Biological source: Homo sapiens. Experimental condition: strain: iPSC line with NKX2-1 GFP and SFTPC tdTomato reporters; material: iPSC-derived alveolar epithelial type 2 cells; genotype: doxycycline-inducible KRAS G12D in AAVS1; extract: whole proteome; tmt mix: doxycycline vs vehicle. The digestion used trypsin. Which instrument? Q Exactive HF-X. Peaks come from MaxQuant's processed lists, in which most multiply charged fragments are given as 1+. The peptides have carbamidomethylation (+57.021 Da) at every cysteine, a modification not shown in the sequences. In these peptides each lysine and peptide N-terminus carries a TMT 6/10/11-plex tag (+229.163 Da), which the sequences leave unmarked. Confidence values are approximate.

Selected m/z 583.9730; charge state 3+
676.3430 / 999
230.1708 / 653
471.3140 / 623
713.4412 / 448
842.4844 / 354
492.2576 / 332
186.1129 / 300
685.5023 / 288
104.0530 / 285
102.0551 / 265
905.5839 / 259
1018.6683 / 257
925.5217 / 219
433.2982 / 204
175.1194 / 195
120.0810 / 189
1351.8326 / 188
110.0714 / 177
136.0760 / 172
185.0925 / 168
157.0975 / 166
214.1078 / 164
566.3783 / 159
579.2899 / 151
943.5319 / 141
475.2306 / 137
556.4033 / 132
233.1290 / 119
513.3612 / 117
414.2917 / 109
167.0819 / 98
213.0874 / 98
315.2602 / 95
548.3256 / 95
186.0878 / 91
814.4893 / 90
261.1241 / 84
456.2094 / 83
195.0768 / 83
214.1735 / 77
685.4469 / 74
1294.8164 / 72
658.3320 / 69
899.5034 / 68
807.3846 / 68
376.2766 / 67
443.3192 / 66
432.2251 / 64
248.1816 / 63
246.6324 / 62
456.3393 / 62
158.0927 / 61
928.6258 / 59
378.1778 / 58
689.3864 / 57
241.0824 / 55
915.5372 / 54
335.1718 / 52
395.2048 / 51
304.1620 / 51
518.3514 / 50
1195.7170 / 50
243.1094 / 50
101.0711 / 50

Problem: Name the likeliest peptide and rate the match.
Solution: LQLEETMPSPYGR, 0.99

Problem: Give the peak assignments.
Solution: 101.07 -> Q immonium, 102.06 -> E immonium, 104.05 -> M immonium, 136.08 -> Y immonium, 157.10 -> int(PS-CO), 158.09 -> y1-NH3, 167.08 -> int(PS-H2O), 175.12 -> y1, 185.09 -> int(PS), 230.17 -> cleaved tag, 233.13 -> int(PY-CO), 246.63 -> y4 2+, 261.12 -> int(PY), 315.26 -> a1, 378.18 -> y3-NH3, 395.20 -> y3, 443.32 -> a2, 471.31 -> b2, 475.23 -> y4-NH3, 492.26 -> y4, 556.40 -> a3, 579.29 -> y5, 658.33 -> y6-H2O, 676.34 -> y6, 685.45 -> a4, 713.44 -> b4, 807.38 -> y7, 814.49 -> a5, 842.48 -> b5, 915.54 -> a6, 925.52 -> b6-H2O, 943.53 -> b6

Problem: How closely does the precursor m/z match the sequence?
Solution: Compared with the calculated m/z (583.9729), the error amounts to +0.1 ppm.

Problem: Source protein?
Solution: DNA topoisomerase 2-beta (TOP2B, Q02880), residues 1228 to 1240.

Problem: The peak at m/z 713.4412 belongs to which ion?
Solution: The ion b4 accounts for m/z 713.4412: the first 4 residues (LQLE), charge 1+.

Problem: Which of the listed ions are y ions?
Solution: y1, y3, y4, y5, y6 and y7.